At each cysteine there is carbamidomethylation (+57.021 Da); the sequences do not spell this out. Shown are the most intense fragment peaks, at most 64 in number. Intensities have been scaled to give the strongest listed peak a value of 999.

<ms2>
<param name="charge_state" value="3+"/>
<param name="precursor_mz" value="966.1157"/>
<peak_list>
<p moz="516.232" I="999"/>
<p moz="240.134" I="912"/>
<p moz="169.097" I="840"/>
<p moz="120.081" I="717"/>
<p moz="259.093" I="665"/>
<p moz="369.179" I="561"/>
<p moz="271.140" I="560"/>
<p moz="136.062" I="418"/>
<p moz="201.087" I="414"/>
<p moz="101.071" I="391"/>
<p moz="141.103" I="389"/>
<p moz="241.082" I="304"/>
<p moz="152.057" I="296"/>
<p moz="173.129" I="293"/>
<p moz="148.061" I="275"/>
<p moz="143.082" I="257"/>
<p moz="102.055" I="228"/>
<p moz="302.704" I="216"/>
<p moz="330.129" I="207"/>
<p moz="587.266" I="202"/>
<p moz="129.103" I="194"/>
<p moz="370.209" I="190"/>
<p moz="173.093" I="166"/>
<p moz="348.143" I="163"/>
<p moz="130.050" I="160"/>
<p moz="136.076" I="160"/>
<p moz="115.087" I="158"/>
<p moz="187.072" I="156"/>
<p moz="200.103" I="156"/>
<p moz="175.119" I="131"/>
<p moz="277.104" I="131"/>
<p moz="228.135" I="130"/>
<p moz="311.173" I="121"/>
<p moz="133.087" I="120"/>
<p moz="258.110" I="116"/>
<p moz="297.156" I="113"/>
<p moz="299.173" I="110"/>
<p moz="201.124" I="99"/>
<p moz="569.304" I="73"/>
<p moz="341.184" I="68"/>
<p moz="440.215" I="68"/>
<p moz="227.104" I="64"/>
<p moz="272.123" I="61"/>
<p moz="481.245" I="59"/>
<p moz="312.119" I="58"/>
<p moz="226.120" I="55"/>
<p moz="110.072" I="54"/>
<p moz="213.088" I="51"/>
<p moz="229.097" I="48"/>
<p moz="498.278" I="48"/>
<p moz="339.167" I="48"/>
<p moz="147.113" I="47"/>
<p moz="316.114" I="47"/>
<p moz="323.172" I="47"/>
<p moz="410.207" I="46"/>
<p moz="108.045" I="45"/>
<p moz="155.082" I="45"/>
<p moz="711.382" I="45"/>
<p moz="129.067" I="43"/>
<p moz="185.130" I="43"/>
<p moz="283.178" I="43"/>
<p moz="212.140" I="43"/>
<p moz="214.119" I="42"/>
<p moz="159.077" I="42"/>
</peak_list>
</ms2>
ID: AAQVQAAAEAARQEEQAGEEEAAAPAAEE (90%)
Chemical formula: C117H186N36O50
Error: +4.6 ppm
Cleavages seen: 10 of 28
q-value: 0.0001
From protein: 40S ribosomal protein S3 (crp-10, Q7RV52)
Measured neutral mass: 2895.325 Da
Fragment annotation:
| m/z | ion |
|---|---|
| 516.232 | y5 |
| 240.134 | int AAP |
| 259.093 | y2-H2O |
| 369.179 | int PAAE |
| 271.140 | b3 |
| 101.071 | Imm-Q |
| 148.061 | y1 |
| 143.082 | b2 |
| 102.055 | Imm-E |
| 330.129 | y3-H2O |
| 587.266 | y6 |
| 370.209 | b4 |
| 348.143 | y3 |
| 130.050 | y1-H2O |
| 115.087 | a2 |
| 277.104 | y2 |
| 311.173 | int AAAP |
| 258.110 | int AGE |
| 299.173 | int AQV |
| 569.304 | b6 |
| 272.123 | int AAE |
| 481.245 | b5-NH3 |
| 316.114 | int GEE |
| 711.382 | b8 |
| 214.119 | int AAA |

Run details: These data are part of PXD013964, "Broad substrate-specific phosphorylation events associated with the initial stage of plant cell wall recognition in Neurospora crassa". Sampled organism(s): Neurospora crassa. Sample conditions: strain: FGSC 2489; genotype: wild type; medium: Vogel's salts, pre-grown on 2% sucrose; treatment: D-galacturonic acid + L-rhamnose; dose: 1 mM each; time: 2 minute; extract: IMAC phosphopeptide enrichment. The protease here was trypsin. Acquired on Q Exactive.